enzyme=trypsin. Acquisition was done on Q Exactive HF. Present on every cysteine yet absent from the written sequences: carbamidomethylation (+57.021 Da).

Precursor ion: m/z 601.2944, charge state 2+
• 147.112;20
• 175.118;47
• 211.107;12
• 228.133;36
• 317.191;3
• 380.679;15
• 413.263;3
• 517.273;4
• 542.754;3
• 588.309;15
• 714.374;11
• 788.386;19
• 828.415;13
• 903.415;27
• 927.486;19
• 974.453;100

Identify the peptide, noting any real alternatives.
VQADAEAAEAAR, 99%

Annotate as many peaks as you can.
y1 (175.118) | y3 (317.191) | y5 (517.273) | y6 (588.309) | y8 (788.386) | y9 (903.415) | y10 (974.453) | b2 (228.133) | y11-18^2 (542.754) | b2-17 (211.107)

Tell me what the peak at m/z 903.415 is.
Ion: y9. m/z: 903.415. Corresponds to the last 9 residues (DAEAAEAAR), charge 1+.

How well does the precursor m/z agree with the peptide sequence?
We calculate m/z 601.2940, so the error is +0.6 ppm.